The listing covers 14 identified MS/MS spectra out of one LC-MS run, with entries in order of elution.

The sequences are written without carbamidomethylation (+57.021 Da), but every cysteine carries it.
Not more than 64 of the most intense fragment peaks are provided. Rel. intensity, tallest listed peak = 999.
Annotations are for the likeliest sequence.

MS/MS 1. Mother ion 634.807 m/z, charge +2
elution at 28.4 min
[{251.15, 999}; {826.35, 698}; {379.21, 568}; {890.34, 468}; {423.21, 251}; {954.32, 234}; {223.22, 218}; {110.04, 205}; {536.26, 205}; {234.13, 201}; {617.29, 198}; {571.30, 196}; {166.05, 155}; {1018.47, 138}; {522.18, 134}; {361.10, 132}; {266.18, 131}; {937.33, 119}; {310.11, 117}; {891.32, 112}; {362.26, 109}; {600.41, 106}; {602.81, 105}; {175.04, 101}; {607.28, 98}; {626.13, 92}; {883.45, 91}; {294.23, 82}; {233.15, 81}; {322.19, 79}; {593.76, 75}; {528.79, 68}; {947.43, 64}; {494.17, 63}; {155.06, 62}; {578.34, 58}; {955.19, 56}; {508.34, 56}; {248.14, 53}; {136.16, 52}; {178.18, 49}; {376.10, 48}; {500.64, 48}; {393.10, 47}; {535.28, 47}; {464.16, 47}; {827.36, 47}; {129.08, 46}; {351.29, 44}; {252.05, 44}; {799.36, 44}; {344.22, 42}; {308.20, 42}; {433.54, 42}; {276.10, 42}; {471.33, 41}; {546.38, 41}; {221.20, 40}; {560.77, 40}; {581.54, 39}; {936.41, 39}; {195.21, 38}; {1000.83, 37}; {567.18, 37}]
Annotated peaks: 175.04 y_1 +R, 322.19 y_2 +M[+15.9949], 393.10 y_3 +A, 464.16 y_4 +A, 535.28 y_5 +A, 890.34 y_8 +PEE, 1018.47 y_9 +Q, 578.34 y_10 2+ +H, 251.15 b_2 +LH, 379.21 b_3 +Q, 947.43 b_9, 376.10 y_3-NH3, 233.15 b_2-H2O, 234.13 b_2-NH3, 361.10 b_3-H2O, 223.22 a_2, 351.29 a_3, 626.13 precursor-H2O 2+, 110.04 immonium H, 891.32 y_8 M+1
Top hit: LHQPEEAAAM[+15.9949]R [99%]
Cleavages seen: 8 of 10; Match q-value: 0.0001

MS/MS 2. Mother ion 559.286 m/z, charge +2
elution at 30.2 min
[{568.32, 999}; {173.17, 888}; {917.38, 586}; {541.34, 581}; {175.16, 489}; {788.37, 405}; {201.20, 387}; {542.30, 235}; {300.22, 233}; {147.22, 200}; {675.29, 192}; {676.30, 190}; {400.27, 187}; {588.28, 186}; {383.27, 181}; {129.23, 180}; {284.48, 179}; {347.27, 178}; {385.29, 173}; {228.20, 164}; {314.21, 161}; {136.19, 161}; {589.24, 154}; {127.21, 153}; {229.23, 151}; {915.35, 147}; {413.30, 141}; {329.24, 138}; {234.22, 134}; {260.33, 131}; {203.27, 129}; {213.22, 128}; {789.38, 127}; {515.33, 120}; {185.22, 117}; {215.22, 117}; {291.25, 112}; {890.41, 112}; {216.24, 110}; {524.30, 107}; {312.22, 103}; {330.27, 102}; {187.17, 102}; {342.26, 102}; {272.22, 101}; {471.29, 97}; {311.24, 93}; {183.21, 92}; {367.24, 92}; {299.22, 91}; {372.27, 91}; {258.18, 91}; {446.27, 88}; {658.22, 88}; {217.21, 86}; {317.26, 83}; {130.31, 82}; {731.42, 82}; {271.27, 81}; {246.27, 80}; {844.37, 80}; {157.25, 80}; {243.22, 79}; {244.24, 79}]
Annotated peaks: 175.16 y_1 +R, 400.27 y_3 +PQ, 471.29 y_4 +A, 568.32 y_5 +P, 731.42 y_6 +Y, 788.37 y_7 +G, 917.38 y_8 +E, 201.20 b_2 +TV, 157.25 y_1-H2O, 383.27 y_3-NH3, 183.21 b_2-H2O, 312.22 b_3-H2O, 173.17 a_2, 136.19 immonium Y, 789.38 y_7 M+1
Top hit: TVEGYPAPQR [99%]
Cleavages seen: 7 of 9; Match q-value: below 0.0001

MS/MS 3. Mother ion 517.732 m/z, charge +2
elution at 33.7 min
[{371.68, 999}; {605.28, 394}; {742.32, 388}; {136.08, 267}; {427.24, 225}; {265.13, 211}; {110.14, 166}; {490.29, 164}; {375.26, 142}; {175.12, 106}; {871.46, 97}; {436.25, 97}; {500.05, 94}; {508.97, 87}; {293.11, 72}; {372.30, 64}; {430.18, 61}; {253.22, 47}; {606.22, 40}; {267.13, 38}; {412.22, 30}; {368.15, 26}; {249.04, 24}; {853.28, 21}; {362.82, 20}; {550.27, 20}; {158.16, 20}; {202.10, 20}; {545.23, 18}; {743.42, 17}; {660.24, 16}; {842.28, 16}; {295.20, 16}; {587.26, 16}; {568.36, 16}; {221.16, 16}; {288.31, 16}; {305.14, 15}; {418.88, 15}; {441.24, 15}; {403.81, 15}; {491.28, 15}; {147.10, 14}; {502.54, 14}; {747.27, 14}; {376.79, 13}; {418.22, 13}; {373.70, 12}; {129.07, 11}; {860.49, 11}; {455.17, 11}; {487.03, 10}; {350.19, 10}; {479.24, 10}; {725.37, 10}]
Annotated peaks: 175.12 y_1 +R, 375.26 y_3 +SI, 490.29 y_4 +D, 605.28 y_5 +D, 742.32 y_6 +H, 371.68 y_6 2+, 871.46 y_7 +E, 436.25 y_7 2+, 293.11 b_2 +YE, 430.18 b_3 +H, 362.82 y_6-H2O 2+, 853.28 y_7-H2O, 427.24 y_7-H2O 2+, 412.22 b_3-H2O, 265.13 a_2, 508.97 precursor-H2O 2+, 110.14 immonium H, 491.28 y_4 M+1, 606.22 y_5 M+1, 743.42 y_6 M+1
Top hit: YEHDDSIR [99%]
Cleavages seen: 6 of 7; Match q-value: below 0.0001

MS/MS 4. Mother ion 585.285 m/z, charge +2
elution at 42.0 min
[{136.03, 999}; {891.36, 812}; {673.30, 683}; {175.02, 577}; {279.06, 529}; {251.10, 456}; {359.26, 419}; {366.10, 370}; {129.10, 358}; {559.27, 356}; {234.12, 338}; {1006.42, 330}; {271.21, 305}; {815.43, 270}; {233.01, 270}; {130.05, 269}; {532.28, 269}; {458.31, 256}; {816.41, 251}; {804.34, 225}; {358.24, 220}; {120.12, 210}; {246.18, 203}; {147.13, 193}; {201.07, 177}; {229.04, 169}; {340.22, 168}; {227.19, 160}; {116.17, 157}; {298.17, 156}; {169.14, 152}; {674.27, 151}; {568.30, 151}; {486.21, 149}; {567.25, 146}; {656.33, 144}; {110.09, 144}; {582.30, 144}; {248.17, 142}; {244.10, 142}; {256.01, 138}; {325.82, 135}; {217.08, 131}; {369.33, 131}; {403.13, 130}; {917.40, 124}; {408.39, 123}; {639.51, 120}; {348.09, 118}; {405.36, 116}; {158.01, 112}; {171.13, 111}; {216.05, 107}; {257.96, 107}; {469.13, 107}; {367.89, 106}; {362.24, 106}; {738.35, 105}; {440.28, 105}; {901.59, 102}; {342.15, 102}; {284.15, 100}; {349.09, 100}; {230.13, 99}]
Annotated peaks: 175.02 y_1 +R, 246.18 y_2 +A, 359.26 y_3 +L, 458.31 y_4 +V, 559.27 y_5 +T, 673.30 y_6 +N, 804.34 y_7 +M, 891.36 y_8 +S, 1006.42 y_9 +D, 279.06 b_2 +YD, 366.10 b_3 +S, 158.01 y_1-NH3, 229.04 y_2-NH3, 342.15 y_3-NH3, 440.28 y_4-H2O, 656.33 y_6-NH3, 348.09 b_3-H2O, 251.10 a_2, 469.13 a_4, 674.27 y_6 M+1
Top hit: YDSMNTVLAR [99%]
Cleavages seen: 9 of 9; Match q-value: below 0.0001

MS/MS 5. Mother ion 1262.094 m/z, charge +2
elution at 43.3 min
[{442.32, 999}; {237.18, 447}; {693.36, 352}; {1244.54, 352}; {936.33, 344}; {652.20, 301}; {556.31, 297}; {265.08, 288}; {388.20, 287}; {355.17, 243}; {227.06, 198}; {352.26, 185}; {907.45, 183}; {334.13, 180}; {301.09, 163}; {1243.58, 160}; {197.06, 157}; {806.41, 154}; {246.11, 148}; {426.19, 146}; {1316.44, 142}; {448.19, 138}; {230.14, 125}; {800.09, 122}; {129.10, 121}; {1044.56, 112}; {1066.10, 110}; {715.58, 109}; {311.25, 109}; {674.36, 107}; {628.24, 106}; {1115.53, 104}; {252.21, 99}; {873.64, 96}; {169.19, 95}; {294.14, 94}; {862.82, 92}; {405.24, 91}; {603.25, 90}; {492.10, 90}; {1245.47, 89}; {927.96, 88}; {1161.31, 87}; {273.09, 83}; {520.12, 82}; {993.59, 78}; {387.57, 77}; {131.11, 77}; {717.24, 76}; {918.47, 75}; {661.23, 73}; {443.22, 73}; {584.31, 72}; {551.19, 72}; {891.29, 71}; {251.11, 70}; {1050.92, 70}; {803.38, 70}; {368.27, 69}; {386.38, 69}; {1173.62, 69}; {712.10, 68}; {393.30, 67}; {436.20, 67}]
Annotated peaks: 246.11 y_2 +VK, 442.32 y_4 +PV, 556.31 y_5 +N, 693.36 y_6 +H, 806.41 y_7 +I, 907.45 y_8 +T, 1044.56 y_9 +H, 1115.53 y_10 +A, 1244.54 y_11 +E, 936.33 y_17 2+, 1050.92 y_19 2+ +ND, 265.08 b_2 +TY, 652.20 b_6, 129.10 y_1-H2O, 334.13 b_3-H2O, 405.24 b_4-H2O, 520.12 b_5-NH3, 237.18 a_2, 443.22 y_4 M+1, 1245.47 y_11 M+1
Top hit: TYSANDPEQASDEAHTIHNPVVK [99%]
Cleavages seen: 12 of 22; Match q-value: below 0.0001

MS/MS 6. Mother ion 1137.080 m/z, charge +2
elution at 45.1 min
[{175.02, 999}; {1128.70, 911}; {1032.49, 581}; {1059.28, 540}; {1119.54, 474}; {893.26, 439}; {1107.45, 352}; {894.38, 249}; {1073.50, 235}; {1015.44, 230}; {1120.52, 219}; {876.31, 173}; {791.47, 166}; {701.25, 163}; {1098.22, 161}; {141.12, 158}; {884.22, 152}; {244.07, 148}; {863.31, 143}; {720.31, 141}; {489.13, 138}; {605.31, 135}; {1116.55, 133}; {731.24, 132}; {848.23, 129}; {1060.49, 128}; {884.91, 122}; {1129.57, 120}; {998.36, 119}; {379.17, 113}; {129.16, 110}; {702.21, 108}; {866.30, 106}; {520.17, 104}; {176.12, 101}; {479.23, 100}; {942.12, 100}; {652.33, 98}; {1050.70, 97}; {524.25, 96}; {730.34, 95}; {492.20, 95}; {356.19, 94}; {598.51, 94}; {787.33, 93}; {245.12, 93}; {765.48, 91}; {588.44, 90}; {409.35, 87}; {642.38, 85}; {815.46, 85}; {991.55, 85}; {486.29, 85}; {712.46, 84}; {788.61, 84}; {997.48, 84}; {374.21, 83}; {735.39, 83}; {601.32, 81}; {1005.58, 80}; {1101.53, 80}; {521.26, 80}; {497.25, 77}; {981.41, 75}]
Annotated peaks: 175.02 y_1 +R, 997.48 y_8, 893.26 y_15 2+, 374.21 b_3 +MKN, 489.13 b_4 +D, 588.44 b_5 +V, 701.25 b_6 +I, 524.25 y_4-NH3, 356.19 b_3-H2O
Top hit: MKNDVISPEFDENGRPLRR [90%]
Cleavages seen: 6 of 18; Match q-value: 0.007

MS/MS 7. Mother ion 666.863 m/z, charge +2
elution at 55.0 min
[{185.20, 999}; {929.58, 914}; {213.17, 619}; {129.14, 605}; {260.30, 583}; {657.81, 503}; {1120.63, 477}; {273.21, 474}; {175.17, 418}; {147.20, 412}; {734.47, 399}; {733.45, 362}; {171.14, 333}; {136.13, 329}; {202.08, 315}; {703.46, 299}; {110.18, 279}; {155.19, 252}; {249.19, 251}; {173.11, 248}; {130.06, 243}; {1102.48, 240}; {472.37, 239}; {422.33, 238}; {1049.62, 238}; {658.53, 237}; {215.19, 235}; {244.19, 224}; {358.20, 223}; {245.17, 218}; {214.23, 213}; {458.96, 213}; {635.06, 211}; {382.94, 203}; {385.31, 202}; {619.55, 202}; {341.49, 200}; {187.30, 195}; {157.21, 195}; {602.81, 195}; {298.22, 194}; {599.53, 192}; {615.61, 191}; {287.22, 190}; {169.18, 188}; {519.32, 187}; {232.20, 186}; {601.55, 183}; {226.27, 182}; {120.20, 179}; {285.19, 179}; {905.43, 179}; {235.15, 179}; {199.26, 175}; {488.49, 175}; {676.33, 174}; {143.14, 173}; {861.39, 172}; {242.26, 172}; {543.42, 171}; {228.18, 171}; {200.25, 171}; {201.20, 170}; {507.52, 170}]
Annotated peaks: 147.20 y_1 +K, 260.30 y_2 +L, 472.37 y_4 +PD, 619.55 y_5 +F, 734.47 y_6 +D, 488.49 y_8 2+ +IK, 358.20 b_4, 599.53 b_6 +IK, 861.39 b_8 +DF, 129.14 y_1-H2O, 242.26 y_2-H2O, 169.18 b_2-NH3, 226.27 b_3-NH3, 215.19 a_3, 657.81 precursor-H2O 2+, 120.20 immonium F
Top hit: KGGDIKDFPDLK [99%]
Cleavages seen: 6 of 11; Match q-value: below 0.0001

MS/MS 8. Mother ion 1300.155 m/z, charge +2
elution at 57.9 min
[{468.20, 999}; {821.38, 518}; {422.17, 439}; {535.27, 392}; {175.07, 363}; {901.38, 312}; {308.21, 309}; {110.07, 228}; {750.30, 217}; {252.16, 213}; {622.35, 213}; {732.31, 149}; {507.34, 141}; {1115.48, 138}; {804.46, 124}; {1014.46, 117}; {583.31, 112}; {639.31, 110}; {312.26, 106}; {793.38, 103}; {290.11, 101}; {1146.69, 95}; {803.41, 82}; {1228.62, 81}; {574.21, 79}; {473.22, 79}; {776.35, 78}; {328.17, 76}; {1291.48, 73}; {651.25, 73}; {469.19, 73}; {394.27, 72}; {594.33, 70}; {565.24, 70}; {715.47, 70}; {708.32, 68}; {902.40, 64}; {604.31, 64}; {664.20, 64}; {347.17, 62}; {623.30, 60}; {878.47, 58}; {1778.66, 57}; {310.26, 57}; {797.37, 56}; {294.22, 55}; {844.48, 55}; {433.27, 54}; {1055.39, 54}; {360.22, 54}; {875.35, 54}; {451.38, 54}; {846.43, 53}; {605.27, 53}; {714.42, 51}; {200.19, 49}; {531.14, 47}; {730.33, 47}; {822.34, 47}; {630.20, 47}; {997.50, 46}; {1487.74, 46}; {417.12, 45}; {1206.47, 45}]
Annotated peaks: 175.07 y_1 +R, 312.26 y_2 +H, 468.20 y_4 +GV, 583.31 y_5 +D, 730.33 y_6 +F, 844.48 y_7 +N, 901.38 y_8 +G, 1014.46 y_9 +I, 1115.48 y_10 +T, 1228.62 y_11 +L, 1487.74 y_13 +CV, 1146.69 y_21 2+, 308.21 b_3 +GIH, 422.17 b_4 +N, 535.27 b_5 +L, 622.35 b_6 +S, 750.30 b_7 +Q, 821.38 b_8 +A, 1055.39 b_10 +PH, 878.47 b_17 2+, 294.22 y_2-H2O, 565.24 y_5-H2O, 997.50 y_9-NH3, 290.11 b_3-H2O, 604.31 b_6-H2O, 732.31 b_7-H2O, 803.41 b_8-H2O, 804.46 b_8-NH3, 507.34 a_5, 594.33 a_6, 793.38 a_8, 110.07 immonium H, 469.19 y_4 M+1, 623.30 b_6 M+1, 822.34 b_8 M+1, 902.40 y_8 M+1
Top hit: GIHNLSQAPHGCVLTIGNFDGVHR [99%]
Cleavages seen: 18 of 23; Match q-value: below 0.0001

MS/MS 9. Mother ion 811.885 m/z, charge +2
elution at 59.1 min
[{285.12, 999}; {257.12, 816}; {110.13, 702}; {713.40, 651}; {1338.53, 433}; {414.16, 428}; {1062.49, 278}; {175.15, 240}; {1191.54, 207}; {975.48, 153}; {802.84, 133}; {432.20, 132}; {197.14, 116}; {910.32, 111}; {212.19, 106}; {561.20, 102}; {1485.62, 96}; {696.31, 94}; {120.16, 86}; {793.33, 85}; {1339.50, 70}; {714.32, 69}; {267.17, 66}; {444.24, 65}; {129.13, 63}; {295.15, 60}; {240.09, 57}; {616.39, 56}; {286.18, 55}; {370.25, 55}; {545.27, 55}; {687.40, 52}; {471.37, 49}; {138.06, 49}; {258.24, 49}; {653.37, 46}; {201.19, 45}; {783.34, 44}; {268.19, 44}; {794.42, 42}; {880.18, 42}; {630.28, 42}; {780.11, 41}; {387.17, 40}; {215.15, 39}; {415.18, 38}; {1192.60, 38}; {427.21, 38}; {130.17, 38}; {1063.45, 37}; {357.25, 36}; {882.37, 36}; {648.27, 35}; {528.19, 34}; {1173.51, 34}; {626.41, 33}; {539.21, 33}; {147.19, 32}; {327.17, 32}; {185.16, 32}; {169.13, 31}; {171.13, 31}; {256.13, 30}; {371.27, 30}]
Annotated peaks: 175.15 y_1 +R, 387.17 y_3 +PD, 444.24 y_4 +G, 545.27 y_5 +T, 616.39 y_6 +A, 713.40 y_7 +P, 357.25 y_7 2+, 975.48 y_9 +YV, 1062.49 y_10 +S, 1191.54 y_11 +E, 1338.53 y_12 +F, 1485.62 y_13 +F, 285.12 b_2 +HF, 432.20 b_3 +F, 561.20 b_4 +E, 648.27 b_5 +S, 910.32 b_7 +YV, 370.25 y_3-NH3, 427.21 y_4-NH3, 528.19 y_5-NH3, 696.31 y_7-NH3, 1173.51 y_11-H2O, 267.17 b_2-H2O, 414.16 b_3-H2O, 630.28 b_5-H2O, 793.33 b_6-H2O, 257.12 a_2, 783.34 a_6, 882.37 a_7, 802.84 precursor-H2O 2+, 120.16 immonium F, 714.32 y_7 M+1, 1063.45 y_10 M+1, 1192.60 y_11 M+1, 1339.50 y_12 M+1
Top hit: HFFESYVPATGPDR [99%]
Cleavages seen: 11 of 13; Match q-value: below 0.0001

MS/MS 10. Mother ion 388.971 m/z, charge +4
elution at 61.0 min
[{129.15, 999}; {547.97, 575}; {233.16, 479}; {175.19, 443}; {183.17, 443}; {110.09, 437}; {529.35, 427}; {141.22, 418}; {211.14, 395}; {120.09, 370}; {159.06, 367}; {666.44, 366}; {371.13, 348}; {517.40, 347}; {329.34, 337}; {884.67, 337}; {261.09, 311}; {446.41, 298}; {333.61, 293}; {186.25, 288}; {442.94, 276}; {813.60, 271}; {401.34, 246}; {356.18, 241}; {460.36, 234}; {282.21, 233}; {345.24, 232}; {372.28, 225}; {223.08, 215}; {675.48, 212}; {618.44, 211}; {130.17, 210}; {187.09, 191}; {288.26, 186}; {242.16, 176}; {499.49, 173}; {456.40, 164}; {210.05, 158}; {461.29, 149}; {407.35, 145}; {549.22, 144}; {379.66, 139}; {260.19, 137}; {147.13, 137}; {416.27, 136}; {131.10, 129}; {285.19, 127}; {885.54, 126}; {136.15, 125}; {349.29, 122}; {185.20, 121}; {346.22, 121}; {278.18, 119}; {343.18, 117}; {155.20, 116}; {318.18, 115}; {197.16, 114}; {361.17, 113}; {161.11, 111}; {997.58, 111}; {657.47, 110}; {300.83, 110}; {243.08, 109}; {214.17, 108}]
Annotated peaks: 175.19 y_1 +R, 288.26 y_2 +I, 401.34 y_3 +L, 529.35 y_4 +Q, 666.44 y_5 +H, 813.60 y_6 +F, 407.35 y_6 2+, 884.67 y_7 +A, 442.94 y_7 2+, 997.58 y_8 +L, 499.49 y_8 2+, 547.97 y_9 2+ +P, 371.13 b_8 2+, 159.06 a_2, 110.09 immonium H, 120.09 immonium F, 885.54 y_7 M+1
Top hit: ADSGKPLAFHQLIR [99%]
Cleavages seen: 9 of 13; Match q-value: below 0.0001

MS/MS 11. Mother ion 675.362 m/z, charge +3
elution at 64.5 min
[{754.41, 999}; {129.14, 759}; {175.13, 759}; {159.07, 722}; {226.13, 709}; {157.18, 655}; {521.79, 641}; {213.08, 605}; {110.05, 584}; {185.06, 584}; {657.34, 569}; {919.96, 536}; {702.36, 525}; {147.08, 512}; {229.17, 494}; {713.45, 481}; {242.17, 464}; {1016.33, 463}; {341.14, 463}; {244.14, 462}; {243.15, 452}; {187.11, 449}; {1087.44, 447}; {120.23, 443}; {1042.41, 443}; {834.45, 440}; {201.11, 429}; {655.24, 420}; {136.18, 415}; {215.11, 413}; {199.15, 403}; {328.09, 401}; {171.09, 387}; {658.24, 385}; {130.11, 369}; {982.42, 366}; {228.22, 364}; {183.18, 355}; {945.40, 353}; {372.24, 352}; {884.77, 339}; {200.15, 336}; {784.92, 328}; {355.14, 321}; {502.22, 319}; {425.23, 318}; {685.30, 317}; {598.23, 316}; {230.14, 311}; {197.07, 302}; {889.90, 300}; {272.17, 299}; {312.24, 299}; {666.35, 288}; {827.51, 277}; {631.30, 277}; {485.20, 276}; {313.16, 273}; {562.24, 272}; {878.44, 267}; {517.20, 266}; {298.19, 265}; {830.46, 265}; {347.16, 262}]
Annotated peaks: 147.08 y_1 +K, 502.22 y_4 +NQI, 631.30 y_5 +E, 702.36 y_6 +A, 830.46 y_7 +Q, 945.40 y_8 +D, 1042.41 y_9 +P, 521.79 y_9 2+, 685.30 y_12 2+ +VID, 244.14 b_2 +KD, 372.24 b_3 +Q, 485.20 b_4 +L, 754.41 b_7 +LGV, 242.17 y_2-H2O, 226.13 b_2-H2O, 598.23 b_5 or b_11 2+
Top hit: KDQLLGVIDPDQAENQIK [99%]
Cleavages seen: 12 of 17; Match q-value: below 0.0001

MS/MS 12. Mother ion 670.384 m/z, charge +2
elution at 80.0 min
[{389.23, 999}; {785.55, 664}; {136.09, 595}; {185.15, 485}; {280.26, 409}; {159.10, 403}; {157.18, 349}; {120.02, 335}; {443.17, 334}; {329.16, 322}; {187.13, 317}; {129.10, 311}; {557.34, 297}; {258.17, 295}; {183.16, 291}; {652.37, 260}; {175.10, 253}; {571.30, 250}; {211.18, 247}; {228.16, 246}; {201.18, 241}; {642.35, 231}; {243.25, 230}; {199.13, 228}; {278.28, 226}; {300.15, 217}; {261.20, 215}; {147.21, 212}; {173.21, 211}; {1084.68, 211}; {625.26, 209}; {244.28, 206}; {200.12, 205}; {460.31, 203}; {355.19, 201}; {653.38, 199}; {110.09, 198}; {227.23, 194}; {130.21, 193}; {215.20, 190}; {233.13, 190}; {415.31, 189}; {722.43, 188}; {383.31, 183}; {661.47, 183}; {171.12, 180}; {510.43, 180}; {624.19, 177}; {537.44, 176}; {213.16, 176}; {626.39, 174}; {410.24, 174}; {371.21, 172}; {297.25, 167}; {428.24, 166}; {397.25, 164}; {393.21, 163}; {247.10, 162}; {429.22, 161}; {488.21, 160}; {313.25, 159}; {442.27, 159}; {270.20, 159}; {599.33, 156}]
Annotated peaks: 175.10 y_1 +R, 785.55 y_7, 393.21 y_7 2+, 1084.68 y_10 +GEL, 185.15 b_2 +AL, 313.25 b_4 +AG, 442.27 b_5 +E, 652.37 b_7 +LP, 557.34 y_5-H2O, 537.44 b_6-H2O, 157.18 a_2, 228.16 a_3, 661.47 precursor-H2O 2+
Top hit: ALAGELPLLTGER [99%]
Cleavages seen: 7 of 12; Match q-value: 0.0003

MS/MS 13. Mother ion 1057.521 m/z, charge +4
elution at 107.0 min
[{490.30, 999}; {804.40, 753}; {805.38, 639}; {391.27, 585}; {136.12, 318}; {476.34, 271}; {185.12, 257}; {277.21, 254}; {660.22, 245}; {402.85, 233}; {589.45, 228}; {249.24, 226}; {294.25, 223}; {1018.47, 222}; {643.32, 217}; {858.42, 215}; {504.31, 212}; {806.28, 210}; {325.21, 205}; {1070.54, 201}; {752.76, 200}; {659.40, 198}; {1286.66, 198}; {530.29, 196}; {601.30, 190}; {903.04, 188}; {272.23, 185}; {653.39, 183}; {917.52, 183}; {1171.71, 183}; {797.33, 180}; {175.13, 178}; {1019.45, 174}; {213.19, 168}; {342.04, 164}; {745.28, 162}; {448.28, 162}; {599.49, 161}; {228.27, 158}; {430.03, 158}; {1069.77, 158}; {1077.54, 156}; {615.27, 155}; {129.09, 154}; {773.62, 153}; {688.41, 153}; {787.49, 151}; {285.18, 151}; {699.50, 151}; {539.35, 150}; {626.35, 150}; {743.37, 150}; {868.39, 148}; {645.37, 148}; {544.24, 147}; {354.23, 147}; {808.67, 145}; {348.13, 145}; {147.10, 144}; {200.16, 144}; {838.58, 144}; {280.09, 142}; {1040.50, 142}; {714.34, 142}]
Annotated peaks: 175.13 y_1 +R, 272.23 y_2 +P, 544.24 y_5 +NTG, 804.40 y_7 +PY, 402.85 y_7 2+, 917.52 y_8 +L, 1018.47 y_9 +T, 354.23 b_3 +DHT, 530.29 b_9 2+, 659.40 b_11 2+ +EE, 136.12 immonium Y, 1019.45 y_9 M+1
Top hit: DHTPLRPLEEEWIGQLDNM[+15.9949]SVYDNVIQTLPYNTGPR [90%]
Cleavages seen: 9 of 35; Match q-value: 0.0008

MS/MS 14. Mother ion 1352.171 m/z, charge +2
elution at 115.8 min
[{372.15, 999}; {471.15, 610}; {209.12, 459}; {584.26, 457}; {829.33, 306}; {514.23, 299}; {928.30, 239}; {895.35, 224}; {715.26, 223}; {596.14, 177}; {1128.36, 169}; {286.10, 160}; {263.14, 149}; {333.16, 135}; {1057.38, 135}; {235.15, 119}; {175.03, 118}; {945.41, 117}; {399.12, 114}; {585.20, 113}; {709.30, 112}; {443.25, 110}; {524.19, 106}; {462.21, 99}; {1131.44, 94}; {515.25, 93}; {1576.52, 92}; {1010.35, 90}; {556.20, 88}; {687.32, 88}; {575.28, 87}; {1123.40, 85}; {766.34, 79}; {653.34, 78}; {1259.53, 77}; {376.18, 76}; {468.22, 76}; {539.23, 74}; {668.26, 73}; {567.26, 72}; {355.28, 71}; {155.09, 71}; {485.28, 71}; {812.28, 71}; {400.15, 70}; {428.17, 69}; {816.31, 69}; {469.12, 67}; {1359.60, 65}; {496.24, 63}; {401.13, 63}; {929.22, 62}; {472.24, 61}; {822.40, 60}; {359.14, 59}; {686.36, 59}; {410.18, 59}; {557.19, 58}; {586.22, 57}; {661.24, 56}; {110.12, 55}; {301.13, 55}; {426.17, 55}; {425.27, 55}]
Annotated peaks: 175.03 y_1 +R, 333.16 y_3 +SA, 462.21 y_4 +E, 575.28 y_5 +L, 816.31 y_7 +QL, 945.41 y_8 +E, 1131.44 y_10 +AD, 1259.53 y_11 +Q, 263.14 b_2 +DF, 376.18 b_3 +L, 661.24 b_6 +PGM, 359.14 b_3-NH3, 235.15 a_2
Top hit: DFLPGMLDATAGGVVQADEQLLESAR [90%]
Cleavages seen: 11 of 25; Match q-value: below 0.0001

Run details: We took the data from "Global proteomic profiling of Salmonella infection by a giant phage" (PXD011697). organism=Salmonella phage SPN3US. The sample: material: cells; medium: M9CA medium with glucose. The digestion used trypsin. The experiment used Orbitrap Fusion Lumos as its mass spectrometer. Low-resolution MS/MS; allow 0.5 m/z on fragment masses.